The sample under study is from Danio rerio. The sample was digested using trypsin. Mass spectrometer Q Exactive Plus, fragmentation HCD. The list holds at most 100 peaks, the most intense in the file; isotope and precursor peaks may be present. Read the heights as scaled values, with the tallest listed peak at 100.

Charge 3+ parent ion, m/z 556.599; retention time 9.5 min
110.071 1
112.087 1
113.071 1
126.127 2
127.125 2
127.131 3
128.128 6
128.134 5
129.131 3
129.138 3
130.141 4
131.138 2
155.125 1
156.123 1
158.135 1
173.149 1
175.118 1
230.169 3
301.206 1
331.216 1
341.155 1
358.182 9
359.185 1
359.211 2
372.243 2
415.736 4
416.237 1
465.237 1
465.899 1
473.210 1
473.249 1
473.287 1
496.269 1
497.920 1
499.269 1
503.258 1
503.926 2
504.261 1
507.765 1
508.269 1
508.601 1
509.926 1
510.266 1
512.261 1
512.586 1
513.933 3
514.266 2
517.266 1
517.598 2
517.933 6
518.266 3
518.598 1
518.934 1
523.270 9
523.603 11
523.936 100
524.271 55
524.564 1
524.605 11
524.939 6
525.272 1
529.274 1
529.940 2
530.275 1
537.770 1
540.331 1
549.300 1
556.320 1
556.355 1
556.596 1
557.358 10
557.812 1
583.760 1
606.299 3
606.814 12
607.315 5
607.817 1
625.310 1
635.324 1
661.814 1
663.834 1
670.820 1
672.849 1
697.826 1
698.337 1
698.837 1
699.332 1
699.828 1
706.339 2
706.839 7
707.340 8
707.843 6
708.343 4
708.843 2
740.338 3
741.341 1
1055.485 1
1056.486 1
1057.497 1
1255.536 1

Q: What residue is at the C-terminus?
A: It is arginine (R).

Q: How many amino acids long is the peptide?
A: It has 10 residues.

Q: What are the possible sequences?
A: (tmt)-EHEDK(tmt)DGGS(ph)R (0.99)

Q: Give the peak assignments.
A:
H immonium: 110.07
R-NH3 immonium: 112.09
tag reporter: 126.13
tag reporter: 127.13
tag reporter: 127.13
tag reporter: 128.13
tag reporter: 128.13
tag reporter: 129.13
tag reporter: 129.14
tag reporter: 130.14
tag reporter: 131.14
y1: 175.12
intact tag: 230.17
a1: 331.22
y4-H3PO4: 358.18
y4-H3PO4 M+1: 359.19
b1: 359.21
y6-H3PO4²⁺: 415.74
y6-H3PO4²⁺ M+1: 416.24
y5-H3PO4: 473.21
y7-H3PO4²⁺: 473.25
b2: 496.27
precursor-H3PO4³⁺: 523.94
precursor-H3PO4³⁺ M+1: 524.27
precursor-H3PO4³⁺ M+2: 524.61
precursor-H3PO4³⁺ M+3: 524.94
y8-H3PO4²⁺: 537.77
b5²⁺: 549.30
precursor³⁺: 556.60
y9-H3PO4²⁺: 606.30
b6²⁺: 606.81
b6²⁺ M+1: 607.32
b6²⁺ M+2: 607.82
b3: 625.31
b7²⁺: 635.32
b8²⁺: 663.83
b9-H3PO4²⁺: 698.34
b9-H3PO4²⁺ M+1: 698.84
b9-H3PO4²⁺ M+2: 699.33
b9-H3PO4²⁺ M+3: 699.83
b4: 740.34
b4 M+1: 741.34

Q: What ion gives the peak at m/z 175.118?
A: For m/z 175.118, the assignment is y1: the last residue (R), charge 1+.